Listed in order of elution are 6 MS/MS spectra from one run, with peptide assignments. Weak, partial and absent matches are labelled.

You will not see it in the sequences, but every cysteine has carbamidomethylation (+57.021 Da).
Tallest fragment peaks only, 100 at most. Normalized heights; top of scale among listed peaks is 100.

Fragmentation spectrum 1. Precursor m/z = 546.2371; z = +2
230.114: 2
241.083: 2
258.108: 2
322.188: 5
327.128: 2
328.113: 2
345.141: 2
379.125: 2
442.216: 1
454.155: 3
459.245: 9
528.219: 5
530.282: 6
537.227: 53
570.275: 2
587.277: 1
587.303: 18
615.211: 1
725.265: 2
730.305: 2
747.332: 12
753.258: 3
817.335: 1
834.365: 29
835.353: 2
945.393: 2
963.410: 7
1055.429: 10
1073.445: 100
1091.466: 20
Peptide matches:
1) QESCGAHFR, probability 99%
Peak identities:
230.11  a2
241.08  b2-NH3
258.11  b2
322.19  y2
327.13  b3-H2O
328.11  b3-NH3
345.14  b3
442.22  y3-NH3
459.25  y3
530.28  y4
537.23  precursor-H2O++
570.28  y5-NH3
587.30  y5
730.31  y6-NH3
747.33  y6
753.26  b7-NH3
817.34  y7-NH3
834.37  y7
945.39  y8-H2O
963.41  y8
1091.47  precursor

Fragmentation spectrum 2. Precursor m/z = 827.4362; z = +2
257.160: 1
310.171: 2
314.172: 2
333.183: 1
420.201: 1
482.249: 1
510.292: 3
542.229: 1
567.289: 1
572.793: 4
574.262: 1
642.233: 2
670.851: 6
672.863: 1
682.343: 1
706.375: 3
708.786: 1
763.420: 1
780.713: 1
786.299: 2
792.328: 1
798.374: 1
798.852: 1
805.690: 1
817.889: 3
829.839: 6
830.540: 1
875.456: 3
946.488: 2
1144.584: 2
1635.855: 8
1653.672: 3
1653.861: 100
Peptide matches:
1) ELAPVPTAGLKEDGEK, probability 90%
Peak identities:
314.17  b3
333.18  y3
510.29  b5
572.79  y11++
670.85  y13++
706.38  y14++
875.46  y8
946.49  y9
1144.58  y11
1653.86  precursor

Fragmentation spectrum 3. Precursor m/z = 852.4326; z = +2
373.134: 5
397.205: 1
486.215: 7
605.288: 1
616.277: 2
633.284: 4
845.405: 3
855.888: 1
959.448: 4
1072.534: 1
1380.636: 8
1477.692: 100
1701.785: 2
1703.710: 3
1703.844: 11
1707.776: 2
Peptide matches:
1) LLPPPSWNESSVYSK, probability 60%
2) other, probability 40%
Peak identities:
397.21  y3
633.28  y11-H2O++
1380.64  y12
1477.69  y13

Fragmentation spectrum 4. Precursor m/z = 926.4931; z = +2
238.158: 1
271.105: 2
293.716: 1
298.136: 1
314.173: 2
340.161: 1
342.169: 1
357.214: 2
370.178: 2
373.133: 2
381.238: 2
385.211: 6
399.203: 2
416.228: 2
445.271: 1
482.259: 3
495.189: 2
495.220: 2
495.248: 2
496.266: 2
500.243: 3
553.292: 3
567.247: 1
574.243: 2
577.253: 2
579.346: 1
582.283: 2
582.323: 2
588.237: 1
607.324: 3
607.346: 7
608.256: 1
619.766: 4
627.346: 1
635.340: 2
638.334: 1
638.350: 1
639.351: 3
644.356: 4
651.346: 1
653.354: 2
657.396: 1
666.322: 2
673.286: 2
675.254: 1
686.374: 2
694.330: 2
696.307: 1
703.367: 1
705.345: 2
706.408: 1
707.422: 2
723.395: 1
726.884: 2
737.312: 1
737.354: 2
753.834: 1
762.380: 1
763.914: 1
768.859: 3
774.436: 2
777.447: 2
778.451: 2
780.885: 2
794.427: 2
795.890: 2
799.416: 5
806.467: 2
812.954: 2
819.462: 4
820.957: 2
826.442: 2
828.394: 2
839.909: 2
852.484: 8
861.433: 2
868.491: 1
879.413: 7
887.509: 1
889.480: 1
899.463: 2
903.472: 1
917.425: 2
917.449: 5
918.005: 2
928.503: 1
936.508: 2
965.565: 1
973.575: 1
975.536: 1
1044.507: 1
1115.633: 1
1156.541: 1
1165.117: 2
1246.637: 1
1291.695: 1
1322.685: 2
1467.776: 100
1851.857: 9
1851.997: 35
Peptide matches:
1) AIAEPPDGQPVAVIAEFK, probability 90%
Peak identities:
238.16  b3-H2O
298.14  int. AEP
357.21  a4
385.21  b4
482.26  b5
495.22  int. PPDGQ
607.35  y5
694.33  b7
706.41  y6
777.45  y7
879.41  b9
973.58  y9
1467.78  y14

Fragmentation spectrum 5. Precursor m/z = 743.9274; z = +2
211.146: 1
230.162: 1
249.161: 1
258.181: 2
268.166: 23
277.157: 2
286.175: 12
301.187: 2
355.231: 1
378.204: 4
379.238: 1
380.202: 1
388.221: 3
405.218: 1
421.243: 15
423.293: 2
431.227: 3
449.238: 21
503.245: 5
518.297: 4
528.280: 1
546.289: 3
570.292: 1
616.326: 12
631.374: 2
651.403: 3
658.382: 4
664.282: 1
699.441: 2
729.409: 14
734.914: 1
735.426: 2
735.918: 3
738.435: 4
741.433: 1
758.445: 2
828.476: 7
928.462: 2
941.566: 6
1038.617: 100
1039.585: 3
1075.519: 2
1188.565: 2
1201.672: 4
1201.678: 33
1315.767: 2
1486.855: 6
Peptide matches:
1) ATIYPIVLLDSPGK, probability 99%
Peak identities:
258.18  a3
268.17  b3-H2O
286.18  b3
301.19  y3
378.20  int. TIY
388.22  y4
421.24  a4
423.29  int. PIVL
431.23  b4-H2O
449.24  b4
503.25  y5
518.30  a5
528.28  b5-H2O
546.29  b5
616.33  y6
651.40  int. PIVLLD
729.41  y7
734.91  precursor-H2O++
735.43  precursor-NH3++
758.45  b7
828.48  y8
941.57  y9
1038.62  y10
1201.68  y11
1486.86  precursor

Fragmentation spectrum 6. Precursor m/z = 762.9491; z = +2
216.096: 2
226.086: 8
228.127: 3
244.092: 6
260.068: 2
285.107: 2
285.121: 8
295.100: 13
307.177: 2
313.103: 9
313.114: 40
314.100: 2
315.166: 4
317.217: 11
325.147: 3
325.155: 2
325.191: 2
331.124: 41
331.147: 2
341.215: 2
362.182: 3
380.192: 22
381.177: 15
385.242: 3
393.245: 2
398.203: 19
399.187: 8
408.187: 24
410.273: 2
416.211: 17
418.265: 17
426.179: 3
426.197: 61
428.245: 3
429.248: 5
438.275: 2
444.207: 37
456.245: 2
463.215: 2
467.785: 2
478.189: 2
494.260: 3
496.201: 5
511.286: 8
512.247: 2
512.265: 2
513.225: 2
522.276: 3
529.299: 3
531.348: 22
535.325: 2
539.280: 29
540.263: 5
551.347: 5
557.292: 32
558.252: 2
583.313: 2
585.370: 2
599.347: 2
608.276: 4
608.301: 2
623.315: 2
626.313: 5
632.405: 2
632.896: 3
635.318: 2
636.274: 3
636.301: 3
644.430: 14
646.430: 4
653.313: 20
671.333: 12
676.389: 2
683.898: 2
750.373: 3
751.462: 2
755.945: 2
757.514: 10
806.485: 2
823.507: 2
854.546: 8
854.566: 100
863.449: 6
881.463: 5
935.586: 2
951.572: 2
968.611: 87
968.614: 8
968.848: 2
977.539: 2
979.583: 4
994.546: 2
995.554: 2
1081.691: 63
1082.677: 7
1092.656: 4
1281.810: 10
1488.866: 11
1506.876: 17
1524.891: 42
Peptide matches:
1) ENSIINPIILTGIK, probability 99%
Peak identities:
216.10  a2
244.09  b2
313.11  b3-H2O
314.10  b3-NH3
315.17  int. NSI
317.22  y3
331.12  b3
341.22  int. IIN
385.24  int. ILTG
416.21  a4
418.27  y4
426.20  b4-H2O
444.21  b4
529.30  a5
531.35  y5
539.28  b5-H2O
540.26  b5-NH3
557.29  b5
632.41  y12-H2O++
632.90  y12-NH3++
644.43  y6
671.33  b6
750.37  b7-H2O
757.51  y7
854.57  y8
881.46  b8
968.61  y9
994.55  b9
995.55  b9 iso1
1081.69  y10
1281.81  y12
1524.89  precursor

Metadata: Organism: Akkermansia muciniphila ATCC BAA-835. The study asks how glycans shape growth and protein expression of Akkermansia muciniphila, Bifidobacterium breve and Bifidobacterium longum in monoculture and pairwise co-culture. Cultures were grown anaerobically for 24 h in BHI base medium alone or with glucose + N-acetylglucosamine, mucin or arabinoxylan, with three biological replicates each, and analysed by label-free proteomics. The sample: strain: ATCC BAA-835; treatment: monoculture; medium: BHI base medium; material: cell pellet; time: 24 h. The digesting enzyme was trypsin. The data come from timsTOF Pro.